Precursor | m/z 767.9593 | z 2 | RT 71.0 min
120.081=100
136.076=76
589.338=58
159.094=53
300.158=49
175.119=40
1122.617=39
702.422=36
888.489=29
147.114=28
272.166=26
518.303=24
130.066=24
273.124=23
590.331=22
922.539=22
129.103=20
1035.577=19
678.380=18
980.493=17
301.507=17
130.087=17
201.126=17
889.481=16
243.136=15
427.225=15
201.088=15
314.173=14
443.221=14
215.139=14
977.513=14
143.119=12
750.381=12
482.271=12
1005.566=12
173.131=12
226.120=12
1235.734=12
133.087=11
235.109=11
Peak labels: 300.16 is b_3 | 147.11 is y_1 | 272.17 is a_3 | 922.54 is y_8 | 129.10 is y_1-H2O | 130.09 is y_1-NH3 | 201.09 is b_2 | 1235.73 is y_11
Potential peptides:
  (+27.99)-TAVISIGNQLLHLK | less likely, 25%
Observed mass: 1533.904 Da

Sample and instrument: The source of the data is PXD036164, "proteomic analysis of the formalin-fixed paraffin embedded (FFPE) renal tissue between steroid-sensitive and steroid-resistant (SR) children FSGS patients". The sample is from Homo sapiens. Recorded for this sample: material: kidney biopsy, formalin-fixed paraffin-embedded; clinical group: focal segmental glomerulosclerosis (children). Digest: trypsin. Spectra from Q Exactive HF, fragmentation method HCD.